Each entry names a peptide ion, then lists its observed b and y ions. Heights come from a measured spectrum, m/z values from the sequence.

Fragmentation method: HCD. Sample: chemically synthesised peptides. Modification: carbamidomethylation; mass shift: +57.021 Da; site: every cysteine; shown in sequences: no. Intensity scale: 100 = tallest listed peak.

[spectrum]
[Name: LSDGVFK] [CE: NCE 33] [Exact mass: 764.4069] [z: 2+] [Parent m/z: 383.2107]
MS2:
147.113 (Intensität 31) = y1
201.123 (Intensität 10) = b2
294.181 (Intensität 100) = y2
393.250 (Intensität 5) = y3
450.271 (Intensität 33) = y4
565.298 (Intensität 22) = y5
652.330 (Intensität 73) = y6

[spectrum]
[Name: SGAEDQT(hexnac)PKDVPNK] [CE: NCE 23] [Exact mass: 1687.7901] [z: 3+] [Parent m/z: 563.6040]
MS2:
145.061 (Intensität 73) = b2
147.113 (Intensität 4) = y1
216.098 (Intensität 44) = b3
345.140 (Intensität 19) = b4
358.208 (Intensität 38) = y3
399.229 (Intensität 3) = y7(2+)
457.277 (Intensität 27) = y4
460.167 (Intensität 11) = b5
572.304 (Intensität 4) = y5
615.322 (Intensität 13) = y9(2+)
672.836 (Intensität 65) = y10(2+)
714.828 (Intensität 66) = b12(2+)
737.357 (Intensität 100) = y11(2+)
772.876 (Intensität 74) = y12(2+)
797.452 (Intensität 17) = y7
801.386 (Intensität 28) = y13(2+)

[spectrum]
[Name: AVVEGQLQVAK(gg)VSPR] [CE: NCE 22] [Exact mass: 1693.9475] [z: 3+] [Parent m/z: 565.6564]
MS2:
171.113 (Intensität 29) = b2
270.181 (Intensität 10) = b3
272.172 (Intensität 4) = y2
350.709 (Intensität 3) = y5(2+)
359.204 (Intensität 11) = y3
386.227 (Intensität 6) = y6(2+)
399.224 (Intensität 5) = b4
435.761 (Intensität 4) = y7(2+)
458.272 (Intensität 8) = y4
499.791 (Intensität 3) = y8(2+)
556.333 (Intensität 4) = y9(2+)
584.304 (Intensität 1) = b6
620.362 (Intensität 2) = y10(2+)
648.873 (Intensität 34) = y11(2+)
697.388 (Intensität 1) = b7
700.410 (Intensität 5) = y5
713.394 (Intensität 48) = y12(2+)
762.928 (Intensität 100) = y13(2+)
771.447 (Intensität 10) = y6
825.446 (Intensität 4) = b8
870.516 (Intensität 6) = y7
924.515 (Intensität 1) = b9
998.574 (Intensität 5) = y8
1111.658 (Intensität 2) = y9

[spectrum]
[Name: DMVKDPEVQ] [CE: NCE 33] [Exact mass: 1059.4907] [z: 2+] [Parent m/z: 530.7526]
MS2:
147.076 (Intensität 100) = y1
246.145 (Intensität 21) = y2
247.075 (Intensität 21) = b2
346.143 (Intensität 6) = b3
472.240 (Intensität 7) = y4
474.238 (Intensität 3) = b4
587.267 (Intensität 1) = y5
589.265 (Intensität 16) = b5
715.362 (Intensität 7) = y6
814.430 (Intensität 6) = y7
815.360 (Intensität 12) = b7
914.429 (Intensität 7) = b8

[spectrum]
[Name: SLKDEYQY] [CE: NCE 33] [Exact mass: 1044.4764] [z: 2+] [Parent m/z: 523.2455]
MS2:
182.081 (Intensität 100) = y1
201.123 (Intensität 15) = b2
287.148 (Intensität 2) = b5(2+)
310.140 (Intensität 8) = y2
329.218 (Intensität 4) = b3
368.679 (Intensität 3) = b6(2+)
444.245 (Intensität 18) = b4
473.203 (Intensität 2) = y3
573.288 (Intensität 63) = b5
736.351 (Intensität 49) = b6
845.368 (Intensität 21) = y6
864.410 (Intensität 15) = b7
958.452 (Intensität 2) = y7

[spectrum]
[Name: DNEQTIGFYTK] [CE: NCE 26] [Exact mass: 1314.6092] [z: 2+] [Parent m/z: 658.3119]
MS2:
147.113 (Intensität 9) = y1
230.077 (Intensität 42) = b2
248.160 (Intensität 21) = y2
359.120 (Intensität 29) = b3
411.224 (Intensität 28) = y3
479.256 (Intensität 1) = y8(2+)
487.178 (Intensität 6) = b4
543.777 (Intensität 3) = y9(2+)
558.292 (Intensität 12) = y4
588.226 (Intensität 10) = b5
615.314 (Intensität 100) = y5
701.310 (Intensität 2) = b6
728.398 (Intensität 42) = y6
758.332 (Intensität 2) = b7
829.445 (Intensität 74) = y7
905.400 (Intensität 1) = b8
957.504 (Intensität 37) = y8
1086.547 (Intensität 24) = y9

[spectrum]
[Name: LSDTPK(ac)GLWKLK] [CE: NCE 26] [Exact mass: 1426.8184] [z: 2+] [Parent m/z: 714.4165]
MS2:
147.113 (Intensität 21) = y1
201.123 (Intensität 11) = b2
260.197 (Intensität 16) = y2
316.150 (Intensität 14) = b3
388.292 (Intensität 8) = y3
417.198 (Intensität 28) = b4
506.321 (Intensität 68) = y8(2+)
556.845 (Intensität 69) = y9(2+)
574.371 (Intensität 14) = y4
614.358 (Intensität 32) = y10(2+)
641.364 (Intensität 4) = b11(2+)
657.874 (Intensität 54) = y11(2+)
684.356 (Intensität 4) = b6
744.477 (Intensität 22) = y6
854.462 (Intensität 4) = b8
914.582 (Intensität 4) = y7
1011.635 (Intensität 100) = y8
1040.541 (Intensität 4) = b9
1112.683 (Intensität 13) = y9
1168.636 (Intensität 8) = b10
1227.710 (Intensität 17) = y10
1281.720 (Intensität 11) = b11
1314.742 (Intensität 8) = y11

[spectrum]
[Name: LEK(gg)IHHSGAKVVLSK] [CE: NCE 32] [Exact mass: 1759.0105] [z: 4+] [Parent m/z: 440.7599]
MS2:
147.113 (Intensität 43) = y1
223.652 (Intensität 4) = y4(2+)
234.145 (Intensität 100) = y2
243.134 (Intensität 29) = b2
273.186 (Intensität 5) = y5(2+)
337.234 (Intensität 4) = y6(2+)
342.542 (Intensität 12) = y10(3+)
347.229 (Intensität 72) = y3
372.753 (Intensität 2) = y7(2+)
388.228 (Intensität 10) = y11(3+)
401.263 (Intensität 4) = y8(2+)
425.923 (Intensität 7) = y12(3+)
436.741 (Intensität 3) = b6(2+)
438.914 (Intensität 3) = b11(3+)
444.779 (Intensität 19) = y9(2+)
446.297 (Intensität 77) = y4
480.257 (Intensität 4) = b7(2+)
485.272 (Intensität 18) = b3
506.635 (Intensität 25) = y13(3+)
513.309 (Intensität 44) = y10(2+)
545.366 (Intensität 28) = y5
549.649 (Intensität 21) = y14(3+)
581.838 (Intensität 41) = y11(2+)
598.356 (Intensität 5) = b4
608.333 (Intensität 23) = b10(2+)
638.380 (Intensität 21) = y12(2+)
657.867 (Intensität 8) = b11(2+)
673.461 (Intensität 6) = y6
707.402 (Intensität 8) = b12(2+)
735.415 (Intensität 8) = b5
744.498 (Intensität 3) = y7
801.519 (Intensität 9) = y8
872.474 (Intensität 2) = b6
888.551 (Intensität 17) = y9
1016.527 (Intensität 3) = b8
1025.610 (Intensität 8) = y10
1087.564 (Intensität 5) = b9

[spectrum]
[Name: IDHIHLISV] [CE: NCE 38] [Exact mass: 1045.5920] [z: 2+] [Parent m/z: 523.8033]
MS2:
118.086 (Intensität 18) = y1
205.118 (Intensität 51) = y2
229.118 (Intensität 4) = b2
308.664 (Intensität 24) = b5(2+)
318.202 (Intensität 1) = y3
365.206 (Intensität 15) = b6(2+)
366.177 (Intensität 63) = b3
421.748 (Intensität 1) = b7(2+)
465.264 (Intensität 2) = b8(2+)
479.261 (Intensität 40) = b4
568.345 (Intensität 3) = y5
616.320 (Intensität 100) = b5
729.404 (Intensität 39) = b6
842.488 (Intensität 2) = b7

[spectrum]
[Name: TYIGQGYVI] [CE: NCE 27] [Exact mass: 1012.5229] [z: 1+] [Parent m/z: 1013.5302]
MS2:
231.170 (Intensität 17) = y2
265.118 (Intensität 100) = b2
378.202 (Intensität 39) = b3
435.224 (Intensität 28) = b4
563.282 (Intensität 40) = b5
579.314 (Intensität 20) = y5
620.304 (Intensität 53) = b6
636.335 (Intensität 36) = y6
749.419 (Intensität 49) = y7
783.367 (Intensität 65) = b7
882.436 (Intensität 44) = b8

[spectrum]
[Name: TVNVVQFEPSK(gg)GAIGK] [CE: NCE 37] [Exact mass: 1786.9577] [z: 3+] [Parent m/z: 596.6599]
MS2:
147.113 (Intensität 10) = y1
201.123 (Intensität 40) = b2
204.134 (Intensität 28) = y2
315.166 (Intensität 34) = b3
317.218 (Intensität 11) = y3
388.255 (Intensität 3) = y4
414.235 (Intensität 15) = b4
436.253 (Intensität 19) = y8(2+)
445.277 (Intensität 24) = y5
513.303 (Intensität 4) = b5
687.415 (Intensität 14) = y6
774.447 (Intensität 16) = y7
871.500 (Intensität 100) = y8
1000.542 (Intensität 14) = y9
1147.611 (Intensität 25) = y10
1275.669 (Intensität 4) = y11
1374.738 (Intensität 5) = y12

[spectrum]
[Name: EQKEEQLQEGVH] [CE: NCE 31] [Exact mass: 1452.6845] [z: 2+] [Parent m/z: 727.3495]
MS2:
156.077 (Intensität 100) = y1
255.145 (Intensität 6) = y2
258.108 (Intensität 15) = b2
312.167 (Intensität 23) = y3
441.209 (Intensität 18) = y4
515.246 (Intensität 15) = b4
569.268 (Intensität 15) = y5
598.799 (Intensität 55) = y10(2+)
662.828 (Intensität 8) = y11(2+)
682.352 (Intensität 25) = y6
885.431 (Intensität 7) = b7
939.453 (Intensität 28) = y8
1068.496 (Intensität 33) = y9
1196.591 (Intensität 22) = y10

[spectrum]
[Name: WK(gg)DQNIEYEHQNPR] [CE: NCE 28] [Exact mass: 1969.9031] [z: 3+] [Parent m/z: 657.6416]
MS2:
175.119 (Intensität 7) = y1
272.172 (Intensität 13) = y2
326.170 (Intensität 16) = y5(2+)
386.215 (Intensität 18) = y3
393.680 (Intensität 6) = b5(2+)
429.224 (Intensität 8) = b2
450.222 (Intensität 5) = b6(2+)
472.223 (Intensität 11) = y7(2+)
514.273 (Intensität 25) = y4
536.744 (Intensität 11) = y8(2+)
544.251 (Intensität 5) = b3
593.286 (Intensität 12) = y9(2+)
650.307 (Intensität 13) = y10(2+)
651.332 (Intensität 45) = y5
714.337 (Intensität 14) = y11(2+)
771.850 (Intensität 100) = y12(2+)
780.375 (Intensität 27) = y6
786.353 (Intensität 15) = b5
892.919 (Intensität 32) = y13(2+)
899.437 (Intensität 16) = b6
943.438 (Intensität 35) = y7
1028.480 (Intensität 9) = b7
1072.481 (Intensität 28) = y8